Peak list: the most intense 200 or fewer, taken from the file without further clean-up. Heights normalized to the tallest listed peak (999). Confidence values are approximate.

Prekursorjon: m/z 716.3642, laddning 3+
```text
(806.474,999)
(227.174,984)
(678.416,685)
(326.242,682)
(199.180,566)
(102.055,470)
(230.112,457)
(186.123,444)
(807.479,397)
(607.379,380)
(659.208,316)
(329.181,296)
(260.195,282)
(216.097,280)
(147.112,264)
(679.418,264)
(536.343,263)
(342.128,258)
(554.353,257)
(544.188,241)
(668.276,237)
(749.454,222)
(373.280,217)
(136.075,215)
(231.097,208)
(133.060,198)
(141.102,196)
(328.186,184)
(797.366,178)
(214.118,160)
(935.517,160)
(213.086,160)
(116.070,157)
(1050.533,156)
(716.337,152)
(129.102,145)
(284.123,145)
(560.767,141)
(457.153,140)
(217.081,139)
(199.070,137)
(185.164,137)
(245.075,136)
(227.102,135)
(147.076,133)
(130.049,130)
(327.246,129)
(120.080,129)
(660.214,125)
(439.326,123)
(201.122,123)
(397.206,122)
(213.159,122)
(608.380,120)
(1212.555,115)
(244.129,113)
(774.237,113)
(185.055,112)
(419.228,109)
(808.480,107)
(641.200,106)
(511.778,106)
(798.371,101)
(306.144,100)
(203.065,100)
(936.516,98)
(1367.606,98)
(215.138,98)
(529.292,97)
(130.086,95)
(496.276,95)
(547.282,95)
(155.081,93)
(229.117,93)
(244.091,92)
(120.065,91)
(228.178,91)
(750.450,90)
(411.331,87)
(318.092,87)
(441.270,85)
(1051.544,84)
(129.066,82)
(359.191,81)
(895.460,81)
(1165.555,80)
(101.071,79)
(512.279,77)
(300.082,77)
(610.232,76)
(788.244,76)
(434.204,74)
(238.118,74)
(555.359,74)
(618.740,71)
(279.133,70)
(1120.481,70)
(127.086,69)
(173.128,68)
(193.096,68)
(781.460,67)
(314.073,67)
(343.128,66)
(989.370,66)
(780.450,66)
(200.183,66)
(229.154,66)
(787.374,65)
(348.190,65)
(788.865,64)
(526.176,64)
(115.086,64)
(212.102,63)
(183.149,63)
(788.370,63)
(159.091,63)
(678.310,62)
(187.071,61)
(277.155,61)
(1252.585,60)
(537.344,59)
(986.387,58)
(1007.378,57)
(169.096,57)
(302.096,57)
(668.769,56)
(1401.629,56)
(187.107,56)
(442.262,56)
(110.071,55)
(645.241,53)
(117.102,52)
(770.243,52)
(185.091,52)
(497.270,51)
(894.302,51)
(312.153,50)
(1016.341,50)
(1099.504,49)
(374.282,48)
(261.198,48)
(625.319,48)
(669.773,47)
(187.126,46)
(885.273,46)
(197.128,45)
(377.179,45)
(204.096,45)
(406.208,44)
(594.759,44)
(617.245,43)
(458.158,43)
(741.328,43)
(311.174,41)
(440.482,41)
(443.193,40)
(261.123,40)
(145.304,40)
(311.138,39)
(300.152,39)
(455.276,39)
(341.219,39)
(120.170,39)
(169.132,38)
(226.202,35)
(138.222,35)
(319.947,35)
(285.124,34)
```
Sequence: LLVIDPEDSDDEGAAAYILK
Match probability: 99%
Calculated monoisotopic mass: 2146.0681 Da
Intensity explained: 60%
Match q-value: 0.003
Termini: one end was not made by the enzyme
Matched peaks: 101.07 is int(GA-CO), 102.06 is imm E, 129.07 is int(GA), 129.10 is y1-H2O, 130.09 is y1-NH3, 136.08 is imm Y, 147.11 is y1, 185.06 is int(DS-H2O), 185.09 is int(DP-CO), 185.16 is int(LV-CO), 187.07 is int(EG), 199.18 is a2, 200.18 is a2 M+1, 201.12 is int(ID-CO), 203.07 is int(DS), 213.09 is int(DP), 213.16 is int(LV), 214.12 is int(AAA), 217.08 is int(ED-CO), 227.10 is int(PE), 227.17 is b2, 228.18 is b2 M+1, 229.12 is int(ID), 245.08 is int(ED), 260.20 is y2, 261.20 is y2 M+1, 277.16 is int(YI), 300.08 is int(DSD-H2O), 302.10 is int(DEG), 306.14 is int(AAY), 318.09 is int(DSD), 326.24 is b3, 327.25 is b3 M+1, 328.19 is int(VID), 342.13 is int(DPE), 343.13 is int(DPE) M+1, 348.19 is int(AYI), 373.28 is y3, 374.28 is y3 M+1, 377.18 is int(AAAY), 411.33 is a4, 419.23 is int(AAYI), 439.33 is b4, 441.27 is int(LVID), 457.15 is int(DPED), 458.16 is int(DPED) M+1, 536.34 is y4, 537.34 is y4 M+1, 544.19 is int(PEDSD), 554.35 is b5, 555.36 is b5 M+1, 607.38 is y5, 608.38 is y5 M+1, 659.21 is int(PEDSDD), 660.21 is int(PEDSDD) M+1, 678.42 is y6, 679.42 is y6 M+1, 749.45 is y7, 780.45 is b7, 797.37 is y15++, 806.47 is y8, 807.48 is y8 M+1, 808.48 is y8 M+2, 935.52 is y9, 936.52 is y9 M+1, 1050.53 is y10, 1051.54 is y10 M+1, 1212.56 is b11

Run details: Sample source (organism): Blautia producta ATCC 27340 = DSM 2950. The protease here was trypsin. Spectra were acquired by HCD fragmentation.